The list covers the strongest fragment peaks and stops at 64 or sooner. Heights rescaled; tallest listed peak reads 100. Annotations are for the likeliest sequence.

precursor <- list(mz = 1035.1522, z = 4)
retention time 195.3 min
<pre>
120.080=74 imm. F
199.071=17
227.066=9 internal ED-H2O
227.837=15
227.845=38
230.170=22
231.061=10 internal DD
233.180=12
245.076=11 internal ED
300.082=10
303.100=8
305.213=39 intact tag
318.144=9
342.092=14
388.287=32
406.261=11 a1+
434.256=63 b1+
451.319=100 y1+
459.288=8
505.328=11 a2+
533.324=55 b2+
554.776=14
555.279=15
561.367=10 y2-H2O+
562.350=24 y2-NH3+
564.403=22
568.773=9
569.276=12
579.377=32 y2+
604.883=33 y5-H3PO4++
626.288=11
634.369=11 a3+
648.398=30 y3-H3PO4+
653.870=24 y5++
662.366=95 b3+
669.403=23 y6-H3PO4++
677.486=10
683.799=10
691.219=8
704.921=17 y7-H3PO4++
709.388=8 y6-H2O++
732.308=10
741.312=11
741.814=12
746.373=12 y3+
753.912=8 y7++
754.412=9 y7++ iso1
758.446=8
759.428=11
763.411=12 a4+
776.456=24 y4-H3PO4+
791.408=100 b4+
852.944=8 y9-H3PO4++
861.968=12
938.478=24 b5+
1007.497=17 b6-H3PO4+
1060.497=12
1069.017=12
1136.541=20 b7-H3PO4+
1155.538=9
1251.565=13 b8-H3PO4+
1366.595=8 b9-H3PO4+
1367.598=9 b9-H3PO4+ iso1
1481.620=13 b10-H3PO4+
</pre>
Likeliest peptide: (tmtpro)-EVEEFS(ph)EDDDEDDS(ph)DDS(ph)EAEK(tmtpro)QS(ph)QK(tmtpro) (prob. 98%)
Share of listed intensity explained: 71% | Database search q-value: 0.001 | From protein: WW domain-binding protein 11 (WBP11, Q9Y2W2) | Residues: 348-372 | Protein's organism: Homo sapiens | Stretches of unproven order: S6-E18, A19-E20, K21-Q22

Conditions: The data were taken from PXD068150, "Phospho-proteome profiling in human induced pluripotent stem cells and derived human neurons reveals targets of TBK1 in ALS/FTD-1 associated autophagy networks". The sample was prepared from Homo sapiens. The sample: method: TMTpro 18-plex, Orbitrap HCD MS2. enzyme=trypsin. Peptide fragmentation: HCD.